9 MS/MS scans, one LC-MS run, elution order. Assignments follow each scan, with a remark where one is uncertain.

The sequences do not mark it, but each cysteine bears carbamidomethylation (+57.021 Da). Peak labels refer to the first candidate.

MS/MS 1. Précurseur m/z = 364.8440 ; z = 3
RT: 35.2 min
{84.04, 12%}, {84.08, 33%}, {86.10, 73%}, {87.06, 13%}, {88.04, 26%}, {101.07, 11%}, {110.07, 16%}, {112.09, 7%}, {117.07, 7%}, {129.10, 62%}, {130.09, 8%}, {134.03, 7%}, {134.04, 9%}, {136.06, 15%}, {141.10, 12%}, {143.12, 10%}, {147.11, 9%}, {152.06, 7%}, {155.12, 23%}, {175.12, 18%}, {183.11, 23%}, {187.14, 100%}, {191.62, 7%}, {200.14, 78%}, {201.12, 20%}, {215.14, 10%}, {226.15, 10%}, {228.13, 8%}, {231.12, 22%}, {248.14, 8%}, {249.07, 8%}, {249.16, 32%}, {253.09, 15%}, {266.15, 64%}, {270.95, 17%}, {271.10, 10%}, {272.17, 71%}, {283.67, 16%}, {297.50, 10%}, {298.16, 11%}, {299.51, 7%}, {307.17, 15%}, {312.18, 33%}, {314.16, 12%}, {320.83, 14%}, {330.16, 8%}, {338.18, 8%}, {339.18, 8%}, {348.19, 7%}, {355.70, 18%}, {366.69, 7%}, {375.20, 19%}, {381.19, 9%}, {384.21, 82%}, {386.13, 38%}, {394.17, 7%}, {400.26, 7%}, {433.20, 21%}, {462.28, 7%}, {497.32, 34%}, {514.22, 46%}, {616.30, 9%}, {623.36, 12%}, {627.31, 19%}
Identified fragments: 175.12 = y1 +R, 272.17 = y2 +P, 400.26 = y3 +K, 497.32 = y4 +P, 249.16 = y4²⁺, 433.20 = y8²⁺, 228.13 = b2 +NL, 283.67 = y5-H3PO4²⁺, 623.36 = y6-H3PO4, 312.18 = y6-H3PO4²⁺, 355.70 = y7-H3PO4²⁺, 384.21 = y8-H3PO4²⁺, 87.06 = a1, 200.14 = a2, 84.08 = imm(K-NH3), 86.10 = imm(L/I), 112.09 = imm(R-NH3)
Peptide call: NLGSGS[+79.9663]PKPR
Estimated probability: 0.99
Lower-ranked matches: nothing close
Share of listed intensity explained: 41%
Residues the ladder does not order: N1-L2, G3-S6

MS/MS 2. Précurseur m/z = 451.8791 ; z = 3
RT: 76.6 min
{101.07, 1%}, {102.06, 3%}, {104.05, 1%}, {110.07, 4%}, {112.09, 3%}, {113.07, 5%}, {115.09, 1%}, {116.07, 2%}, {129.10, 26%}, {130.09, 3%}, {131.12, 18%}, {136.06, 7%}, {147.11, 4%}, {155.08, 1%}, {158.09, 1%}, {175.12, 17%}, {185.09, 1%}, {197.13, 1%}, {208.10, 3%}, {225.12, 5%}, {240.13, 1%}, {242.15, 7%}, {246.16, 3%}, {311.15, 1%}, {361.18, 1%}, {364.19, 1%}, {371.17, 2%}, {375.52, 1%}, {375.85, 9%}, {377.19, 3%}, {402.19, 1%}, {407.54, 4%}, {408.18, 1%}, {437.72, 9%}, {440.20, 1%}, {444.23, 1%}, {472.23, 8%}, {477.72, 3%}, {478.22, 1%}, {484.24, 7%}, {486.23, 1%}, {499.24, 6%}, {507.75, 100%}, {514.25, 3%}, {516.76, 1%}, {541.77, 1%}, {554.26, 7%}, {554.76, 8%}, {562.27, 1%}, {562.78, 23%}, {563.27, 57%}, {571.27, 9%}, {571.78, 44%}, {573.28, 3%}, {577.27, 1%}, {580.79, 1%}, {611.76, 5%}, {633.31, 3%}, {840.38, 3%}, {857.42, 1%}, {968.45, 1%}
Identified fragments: 175.12 = y1 +R, 246.16 = y2 +A, 377.19 = y3 +M, 514.25 = y4 +H, 571.27 = y5 +G, 364.19 = y6²⁺ +R, 437.72 = y7²⁺ +F, 242.15 = b2 +IQ, 840.38 = b7, 158.09 = y1-NH3, 857.42 = y7-NH3, 472.23 = y8-H3PO4²⁺, 507.75 = y9-H3PO4²⁺, 571.78 = y10-H3PO4²⁺, 611.76 = y10-H2O²⁺, 225.12 = b2-NH3, 101.07 = imm(Q), 104.05 = imm(M), 110.07 = imm(H), 112.09 = imm(R-NH3)
Peptide call: IQAS[+79.9663]FRGHMAR
Estimated probability: 0.99
Lower-ranked matches: nothing close
Share of listed intensity explained: 50%
Residues the ladder does not order: I1-Q2, A3-S4

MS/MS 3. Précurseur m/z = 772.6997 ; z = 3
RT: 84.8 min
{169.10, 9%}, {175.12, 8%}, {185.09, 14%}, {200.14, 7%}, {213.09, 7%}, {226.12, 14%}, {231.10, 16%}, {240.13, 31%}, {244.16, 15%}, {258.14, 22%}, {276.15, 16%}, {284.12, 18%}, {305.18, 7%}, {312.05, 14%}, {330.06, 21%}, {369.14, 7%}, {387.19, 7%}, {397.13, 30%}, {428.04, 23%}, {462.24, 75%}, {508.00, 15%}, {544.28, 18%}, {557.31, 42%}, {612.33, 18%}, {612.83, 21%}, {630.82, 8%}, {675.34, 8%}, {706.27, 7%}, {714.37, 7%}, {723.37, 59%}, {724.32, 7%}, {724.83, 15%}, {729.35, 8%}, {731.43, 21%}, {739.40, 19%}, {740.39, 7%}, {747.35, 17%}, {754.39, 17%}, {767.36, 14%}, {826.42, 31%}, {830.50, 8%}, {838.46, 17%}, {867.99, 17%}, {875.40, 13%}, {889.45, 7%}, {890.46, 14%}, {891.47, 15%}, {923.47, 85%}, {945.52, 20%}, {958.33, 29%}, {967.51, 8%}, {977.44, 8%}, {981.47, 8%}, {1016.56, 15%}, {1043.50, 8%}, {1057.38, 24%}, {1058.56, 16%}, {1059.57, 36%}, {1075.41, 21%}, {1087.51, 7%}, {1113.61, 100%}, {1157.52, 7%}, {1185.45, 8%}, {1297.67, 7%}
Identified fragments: 276.15 = y2 +EK, 731.43 = y6, 830.50 = y7 +V, 945.52 = y8 +D, 1016.56 = y9 +A, 1113.61 = y10 +P, 557.31 = y10²⁺, 1043.50 = y19²⁺, 231.10 = b2 +ET, 1075.41 = b10, 258.14 = y2-H2O, 612.33 = y11-H2O²⁺, 612.83 = y11-NH3²⁺, 739.40 = y14-NH3²⁺, 213.09 = b2-H2O, 958.33 = b9-H2O, 977.44 = b10-H3PO4, 1185.45 = b11-H2O, 284.12 = int PAD
Peptide call: ETGTEHS[+79.9663]PGVQPADVKEVVEK
Estimated probability: 0.80
Lower-ranked matches: ETGT[+79.9663]EHSPGVQPADVKEVVEK, 0.05

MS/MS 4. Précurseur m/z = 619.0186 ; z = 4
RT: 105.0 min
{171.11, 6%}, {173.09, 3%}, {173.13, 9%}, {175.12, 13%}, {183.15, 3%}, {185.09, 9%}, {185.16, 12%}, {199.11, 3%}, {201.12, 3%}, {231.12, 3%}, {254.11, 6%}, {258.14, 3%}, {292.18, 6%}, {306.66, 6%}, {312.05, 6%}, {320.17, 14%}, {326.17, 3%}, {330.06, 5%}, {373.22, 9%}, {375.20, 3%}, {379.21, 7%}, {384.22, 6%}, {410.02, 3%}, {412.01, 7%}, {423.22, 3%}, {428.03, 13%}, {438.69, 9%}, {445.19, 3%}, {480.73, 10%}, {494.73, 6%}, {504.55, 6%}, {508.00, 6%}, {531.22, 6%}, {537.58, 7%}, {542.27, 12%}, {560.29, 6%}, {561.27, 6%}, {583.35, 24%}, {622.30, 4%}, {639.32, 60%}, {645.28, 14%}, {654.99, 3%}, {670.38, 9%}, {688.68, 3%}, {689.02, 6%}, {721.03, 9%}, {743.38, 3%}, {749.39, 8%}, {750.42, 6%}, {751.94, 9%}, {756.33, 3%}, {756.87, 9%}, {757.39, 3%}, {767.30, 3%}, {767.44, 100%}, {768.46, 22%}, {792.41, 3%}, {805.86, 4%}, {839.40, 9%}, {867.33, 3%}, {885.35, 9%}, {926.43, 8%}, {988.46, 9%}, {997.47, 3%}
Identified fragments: 175.12 = y1 +R, 379.21 = y3 +GF, 542.27 = y4 +Y, 639.32 = y5 +P, 320.17 = y5²⁺, 839.40 = y7 +AE, 926.43 = y8 +S, 997.47 = y9 +A, 173.09 = b2 +TA, 622.30 = y5-NH3, 885.35 = b9-H3PO4, 326.17 = int PID, 423.22 = int PPID
Peptide call: TAACHTSSS[+79.9663]PPIDAASAEPYGFR
Estimated probability: 0.55
Lower-ranked matches: TAACHTSS[+79.9663]SPPIDAASAEPYGFR, 0.15; TAACHTS[+79.9663]SSPPIDAASAEPYGFR, 0.10

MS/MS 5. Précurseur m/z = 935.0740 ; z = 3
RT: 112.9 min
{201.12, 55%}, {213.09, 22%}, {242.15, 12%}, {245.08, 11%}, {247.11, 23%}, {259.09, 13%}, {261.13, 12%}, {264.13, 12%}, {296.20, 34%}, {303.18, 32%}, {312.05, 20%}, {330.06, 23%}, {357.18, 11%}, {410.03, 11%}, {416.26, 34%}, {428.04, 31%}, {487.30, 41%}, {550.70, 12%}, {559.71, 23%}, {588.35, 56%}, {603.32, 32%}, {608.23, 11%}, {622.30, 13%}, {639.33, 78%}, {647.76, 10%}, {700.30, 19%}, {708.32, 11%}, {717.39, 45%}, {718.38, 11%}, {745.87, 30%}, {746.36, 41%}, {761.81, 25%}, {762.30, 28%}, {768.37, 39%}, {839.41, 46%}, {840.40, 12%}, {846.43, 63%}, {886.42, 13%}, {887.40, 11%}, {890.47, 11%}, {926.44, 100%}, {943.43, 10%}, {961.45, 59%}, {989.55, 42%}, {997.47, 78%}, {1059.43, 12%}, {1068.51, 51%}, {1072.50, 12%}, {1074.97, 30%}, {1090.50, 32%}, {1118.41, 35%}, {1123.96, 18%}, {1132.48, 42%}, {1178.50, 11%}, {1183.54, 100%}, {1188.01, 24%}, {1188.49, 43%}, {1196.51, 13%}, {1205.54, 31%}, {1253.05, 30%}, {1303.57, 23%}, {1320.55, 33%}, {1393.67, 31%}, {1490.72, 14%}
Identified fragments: 303.18 = y2 +QR, 416.26 = y3 +I, 487.30 = y4 +A, 588.35 = y5 +T, 717.39 = y6 +E, 846.43 = y7 +E, 961.45 = y8 +D, 1090.50 = y9 +E, 1205.54 = y10 +D, 1320.55 = y11 +D, 1123.96 = y18²⁺, 201.12 = b2 +VT, 989.55 = b8, 1072.50 = y9-H2O, 1188.49 = y10-NH3, 1074.97 = y18-H3PO4²⁺, 1132.48 = y19-H3PO4²⁺, 1196.51 = y20-H3PO4²⁺, 1253.05 = y21-H3PO4²⁺, 1303.57 = y22-H3PO4²⁺, 296.20 = b3-H2O, 1059.43 = b18-H3PO4²⁺, 213.09 = int PD, 242.15 = int LQ, 245.08 = int DE, 259.09 = int EE, 357.18 = int LQD
Peptide call: VTLQDYRLPDS[+79.9663]DDDEDEETAIQR
Estimated probability: 0.99
Lower-ranked matches: nothing close
Share of listed intensity explained: 44%
Protein: Abscission/NoCut checkpoint regulator (ZFYVE19, A0A1D5QII7)
Residues the ladder does not order: V1-T2, L3-D5, Y6-L8, P9-D12, Q22-R23

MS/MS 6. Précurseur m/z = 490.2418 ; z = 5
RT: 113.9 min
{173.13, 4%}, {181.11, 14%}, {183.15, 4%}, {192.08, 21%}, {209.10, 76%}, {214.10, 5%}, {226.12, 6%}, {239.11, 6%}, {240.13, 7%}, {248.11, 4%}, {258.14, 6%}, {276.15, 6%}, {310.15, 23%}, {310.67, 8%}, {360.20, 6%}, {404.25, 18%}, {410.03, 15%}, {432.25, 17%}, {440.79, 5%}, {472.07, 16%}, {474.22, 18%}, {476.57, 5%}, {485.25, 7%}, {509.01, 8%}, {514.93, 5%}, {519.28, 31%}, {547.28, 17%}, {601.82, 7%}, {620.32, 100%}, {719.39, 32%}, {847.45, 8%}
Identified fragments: 276.15 = y2 +EK, 404.25 = y3 +K, 519.28 = y4 +D, 620.32 = y5 +T, 310.67 = y5²⁺, 719.39 = y6 +V, 360.20 = y6²⁺, 847.45 = y8 +GA, 209.10 = b2 +AH, 310.15 = b3 +T, 258.14 = y2-H2O, 181.11 = a2, 226.12 = int PQ, 239.11 = int HT, 474.22 = int TDKE
Peptide call: AHTPQS[+79.9663]PHKHLGTQGAVTDKEK
Estimated probability: 0.75
Lower-ranked matches: AHTPQSPHKHLGT[+79.9663]QGAVTDKEK, 0.10
Protein: IQ motif and SEC7 domain-containing protein 3 (IQSEC3, F7HP69)

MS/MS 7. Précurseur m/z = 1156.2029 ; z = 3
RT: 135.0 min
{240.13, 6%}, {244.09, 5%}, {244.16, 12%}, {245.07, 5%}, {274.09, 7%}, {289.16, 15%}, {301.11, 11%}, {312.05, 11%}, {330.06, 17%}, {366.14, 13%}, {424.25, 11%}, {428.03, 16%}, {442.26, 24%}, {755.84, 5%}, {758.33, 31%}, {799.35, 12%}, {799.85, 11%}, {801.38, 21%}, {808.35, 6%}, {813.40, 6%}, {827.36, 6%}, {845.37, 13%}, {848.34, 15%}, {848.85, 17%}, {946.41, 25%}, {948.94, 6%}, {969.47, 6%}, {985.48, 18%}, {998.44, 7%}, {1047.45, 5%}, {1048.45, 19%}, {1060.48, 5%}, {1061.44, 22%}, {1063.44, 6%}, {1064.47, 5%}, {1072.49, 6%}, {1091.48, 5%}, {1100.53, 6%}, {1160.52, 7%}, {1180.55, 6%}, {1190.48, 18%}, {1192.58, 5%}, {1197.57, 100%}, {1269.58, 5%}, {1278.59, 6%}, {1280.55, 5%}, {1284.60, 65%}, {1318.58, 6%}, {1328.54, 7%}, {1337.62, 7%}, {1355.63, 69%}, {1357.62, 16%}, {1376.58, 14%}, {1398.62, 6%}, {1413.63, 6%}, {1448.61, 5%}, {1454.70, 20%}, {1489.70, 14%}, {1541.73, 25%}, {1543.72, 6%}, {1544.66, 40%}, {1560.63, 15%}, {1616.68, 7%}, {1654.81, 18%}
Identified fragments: 244.16 = y2 +PK, 442.26 = y4 +PT, 813.40 = y7 +NQE, 985.48 = y9 +TA, 1197.57 = y11 +PD, 1284.60 = y12 +S, 1355.63 = y13 +A, 1454.70 = y14 +V, 1541.73 = y15 +S, 1654.81 = y16 +L, 424.25 = y4-H2O, 1180.55 = y11-NH3, 1337.62 = y13-H2O, 801.38 = b7-H3PO4, 808.35 = b15-H3PO4²⁺, 848.34 = b15-H2O²⁺, 1318.58 = b25-H2O²⁺
Peptide call: YPDRSLS[+79.9663]PDDAESLSVLSVASPDTANQEPTPK
Estimated probability: 0.65
Lower-ranked matches: YPDRS[+79.9663]LSPDDAESLSVLSVASPDTANQEPTPK, 0.10; YPDRSLSPDDAES[+79.9663]LSVLSVASPDTANQEPTPK, 0.05

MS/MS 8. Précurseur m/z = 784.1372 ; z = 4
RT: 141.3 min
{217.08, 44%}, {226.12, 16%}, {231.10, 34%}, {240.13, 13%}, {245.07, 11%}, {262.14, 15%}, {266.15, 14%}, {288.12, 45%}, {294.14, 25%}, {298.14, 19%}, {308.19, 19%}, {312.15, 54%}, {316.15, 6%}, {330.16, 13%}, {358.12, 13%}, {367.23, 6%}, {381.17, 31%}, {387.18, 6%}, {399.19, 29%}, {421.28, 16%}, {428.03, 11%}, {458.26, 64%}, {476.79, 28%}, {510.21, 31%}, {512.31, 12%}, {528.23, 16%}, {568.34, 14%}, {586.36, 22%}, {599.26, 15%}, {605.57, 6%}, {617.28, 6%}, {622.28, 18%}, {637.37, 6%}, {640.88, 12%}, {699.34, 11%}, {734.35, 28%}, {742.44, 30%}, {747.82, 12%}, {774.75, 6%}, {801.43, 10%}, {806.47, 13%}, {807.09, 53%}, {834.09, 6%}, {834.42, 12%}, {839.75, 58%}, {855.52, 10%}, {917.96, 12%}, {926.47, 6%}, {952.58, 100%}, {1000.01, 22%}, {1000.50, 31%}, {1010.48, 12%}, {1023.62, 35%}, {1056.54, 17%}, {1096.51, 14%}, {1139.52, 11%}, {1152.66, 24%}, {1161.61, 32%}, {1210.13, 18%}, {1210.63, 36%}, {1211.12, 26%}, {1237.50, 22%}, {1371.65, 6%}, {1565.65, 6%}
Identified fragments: 262.14 = y2 +DK, 458.26 = y4 +PV, 586.36 = y5 +K, 742.44 = y7 +GV, 855.52 = y8 +L, 952.58 = y9 +P, 476.79 = y9²⁺, 1023.62 = y10 +A, 512.31 = y10²⁺, 1152.66 = y11 +E, 640.88 = y12²⁺ +K, 839.75 = y22³⁺, 231.10 = b2 +ET, 330.16 = b3 +V, 617.28 = b6 +SEA, 568.34 = y5-H2O, 926.47 = y17-H3PO4²⁺, 1000.01 = y18-H3PO4²⁺, 1056.54 = y19-H3PO4²⁺, 1096.51 = y19-H2O²⁺, 1161.61 = y21-H3PO4²⁺, 1210.13 = y22-H3PO4²⁺, 312.15 = b3-H2O, 399.19 = b4-H2O, 528.23 = b5-H2O, 599.26 = b6-H2O, 217.08 = int SE, 245.07 = int DE, 266.15 = int APP, 288.12 = int SEA, 298.14 = int EAP, 308.19 = int PPL, 316.15 = int VSE, 367.23 = int PLGV, 387.18 = int EEK, 421.28 = int PPLL, 1000.50 = y18-H3PO4²⁺ isotope, 1210.63 = y22-H3PO4²⁺ isotope
Peptide call: ETVSEAPPLLFS[+79.9663]DEEEKEAPLGVKPVDK
Estimated probability: 0.99
Lower-ranked matches: nothing close
Share of listed intensity explained: 70%
Residues the ladder does not order: E1-T2, S4-A6, P7-E16, G22-V23, P25-V26, D27-K28

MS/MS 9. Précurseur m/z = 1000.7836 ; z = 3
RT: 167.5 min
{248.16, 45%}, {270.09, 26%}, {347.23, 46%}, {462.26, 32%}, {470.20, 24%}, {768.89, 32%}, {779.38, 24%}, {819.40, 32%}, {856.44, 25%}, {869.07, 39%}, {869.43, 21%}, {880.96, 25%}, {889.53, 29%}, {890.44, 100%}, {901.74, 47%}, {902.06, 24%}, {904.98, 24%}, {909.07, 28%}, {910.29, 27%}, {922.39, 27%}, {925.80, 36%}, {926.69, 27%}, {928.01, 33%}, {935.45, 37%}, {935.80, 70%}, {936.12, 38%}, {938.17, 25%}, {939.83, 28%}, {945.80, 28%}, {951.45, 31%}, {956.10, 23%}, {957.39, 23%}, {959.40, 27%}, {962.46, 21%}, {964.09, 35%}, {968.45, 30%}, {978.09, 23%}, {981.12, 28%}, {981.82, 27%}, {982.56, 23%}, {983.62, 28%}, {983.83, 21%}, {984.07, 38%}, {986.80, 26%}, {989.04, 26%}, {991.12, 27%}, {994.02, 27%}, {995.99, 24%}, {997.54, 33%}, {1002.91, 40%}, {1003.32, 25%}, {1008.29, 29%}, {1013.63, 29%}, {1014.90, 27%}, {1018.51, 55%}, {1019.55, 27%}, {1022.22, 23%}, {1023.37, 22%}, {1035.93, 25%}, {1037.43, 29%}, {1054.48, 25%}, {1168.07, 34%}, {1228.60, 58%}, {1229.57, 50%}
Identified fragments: 248.16 = y2 +TK, 347.23 = y3 +V, 462.26 = y4 +D, 819.40 = y7 +EEV, 890.44 = y8 +A, 768.89 = y13²⁺, 997.54 = y17²⁺, 1168.07 = y20²⁺ +PED
Peptide call: S[+79.9663]LMSS[+79.9663]PEDLTKDFEELKAEEVDVTK
Estimated probability: 0.55
Lower-ranked matches: S[+79.9663]LMS[+79.9663]SPEDLTKDFEELKAEEVDVTK, 0.20; SLMS[+79.9663]S[+79.9663]PEDLTKDFEELKAEEVDVTK, 0.10

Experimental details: The study's record names Macaca mulatta and Rattus norvegicus. Sample details: material: dorsolateral prefrontal cortex; time: 28.6 years of age; age group: aged; extract: heat-stable fraction, TiO2 phosphopeptide enrichment. Digestion enzyme: trypsin. The peptides were measured on Q Exactive.